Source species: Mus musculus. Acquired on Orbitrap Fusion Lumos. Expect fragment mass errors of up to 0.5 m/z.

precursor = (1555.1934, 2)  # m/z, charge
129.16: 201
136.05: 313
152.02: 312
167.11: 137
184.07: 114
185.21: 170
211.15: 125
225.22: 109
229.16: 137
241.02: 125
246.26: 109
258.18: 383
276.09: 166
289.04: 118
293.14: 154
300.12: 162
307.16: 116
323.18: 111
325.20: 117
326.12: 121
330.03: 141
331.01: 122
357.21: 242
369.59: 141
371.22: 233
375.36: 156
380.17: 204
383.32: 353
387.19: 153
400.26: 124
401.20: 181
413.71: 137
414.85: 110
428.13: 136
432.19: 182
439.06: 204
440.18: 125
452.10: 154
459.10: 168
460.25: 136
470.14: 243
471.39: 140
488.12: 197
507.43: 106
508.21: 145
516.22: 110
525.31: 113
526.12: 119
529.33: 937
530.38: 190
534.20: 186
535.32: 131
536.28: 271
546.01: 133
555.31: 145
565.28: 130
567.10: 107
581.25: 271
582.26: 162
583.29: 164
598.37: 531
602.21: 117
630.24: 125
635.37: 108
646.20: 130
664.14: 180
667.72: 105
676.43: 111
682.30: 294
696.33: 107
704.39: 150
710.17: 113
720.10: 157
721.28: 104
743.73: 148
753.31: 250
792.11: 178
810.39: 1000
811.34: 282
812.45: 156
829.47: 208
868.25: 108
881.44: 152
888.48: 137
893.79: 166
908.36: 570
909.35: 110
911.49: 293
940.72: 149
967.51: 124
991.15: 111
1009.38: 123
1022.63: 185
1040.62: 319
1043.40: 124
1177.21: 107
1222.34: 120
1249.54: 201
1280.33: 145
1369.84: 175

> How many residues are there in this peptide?
29 amino acid residues.

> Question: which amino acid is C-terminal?
Lysine [K].

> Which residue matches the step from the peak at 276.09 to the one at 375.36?
For a gap of 99.27, the match is valine (V), with residue mass 99.07.

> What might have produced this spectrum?
VLSSTINNQVAEADEAAEEETPDS(ph)PGVEK
Probability: 99%

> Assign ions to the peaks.
y1-H2O	129.16
a2	185.21
y2-H2O	258.18
y2	276.09
b3	300.12
y3-H2O	357.21
y3	375.36
b4	387.19
y4	432.19
y5	529.33
y5 M+1	530.38
b6-H2O	583.29
y6-H3PO4	598.37
y6	696.33
y8-H3PO4	810.39
y7	811.34
b8	829.47
y8	908.36
y8 M+1	909.35
y9-H3PO4	911.49
y9	1009.38
y10-H3PO4	1040.62
y11-H2O	1249.54

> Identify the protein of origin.
Rho GTPase-activating protein 12 (Arhgap12, Q8C0D4), residues 561 to 589.